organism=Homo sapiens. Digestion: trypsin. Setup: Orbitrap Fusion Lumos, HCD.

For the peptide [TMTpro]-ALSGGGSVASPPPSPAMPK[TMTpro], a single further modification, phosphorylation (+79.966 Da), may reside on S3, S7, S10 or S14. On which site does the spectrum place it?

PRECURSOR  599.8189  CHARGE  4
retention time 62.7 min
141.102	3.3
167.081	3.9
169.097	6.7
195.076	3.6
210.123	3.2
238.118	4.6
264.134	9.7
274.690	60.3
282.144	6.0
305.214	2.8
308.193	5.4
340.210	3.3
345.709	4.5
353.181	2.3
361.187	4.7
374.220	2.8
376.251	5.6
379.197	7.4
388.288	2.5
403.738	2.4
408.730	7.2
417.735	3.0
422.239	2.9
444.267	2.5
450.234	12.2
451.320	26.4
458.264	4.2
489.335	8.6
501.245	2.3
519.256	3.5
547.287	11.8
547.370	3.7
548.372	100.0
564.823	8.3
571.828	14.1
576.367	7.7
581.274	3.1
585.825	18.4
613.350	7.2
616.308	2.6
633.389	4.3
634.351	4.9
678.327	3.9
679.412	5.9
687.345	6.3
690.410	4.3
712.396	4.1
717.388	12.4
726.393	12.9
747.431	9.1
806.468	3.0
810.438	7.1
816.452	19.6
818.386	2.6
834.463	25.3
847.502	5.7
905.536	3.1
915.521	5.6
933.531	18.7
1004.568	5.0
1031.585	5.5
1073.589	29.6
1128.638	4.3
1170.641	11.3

The site is S10, that is, [TMTpro]-ALSGGGSVAS[Phospho]PPPSPAMPK[TMTpro]. For b7 at 834.463, b8 at 933.531 and b9 at 1004.568, S10 gives a match and placement on S7 gives none. Evidence: y8²⁺ at 564.823, y9²⁺ at 613.350 and y7 at 1031.585. Fits S10. Does not fit S14. On the basis of b6 at 747.431, b7 at 834.463 and b8 at 933.531, the site that fits is S10, not S3.

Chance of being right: 0.99
Peaks accounted for:
141.102  int. PA-CO
169.097  int. PA
264.134  int. PPS-H2O
274.690  y2²⁺
282.144  int. PPS
305.214  cleaved tag
340.210  y3²⁺
353.181  int. PSPA
376.251  b1
379.197  int. PPPS
450.234  int. PPSPA
451.320  y1
489.335  b2
547.287  int. PPPSPA
548.372  y2
564.823  y8²⁺
576.367  b3
581.274  int. PPSPAM
613.350  y9²⁺
633.389  b4
679.412  y3
690.410  b5
747.431  b6
806.468  a7
816.452  b7-H2O
834.463  b7
847.502  y5
905.536  a8
915.521  b8-H2O
933.531  b8
1004.568  b9
1031.585  y7
1073.589  b10-H3PO4
1128.638  y8
1170.641  b11-H3PO4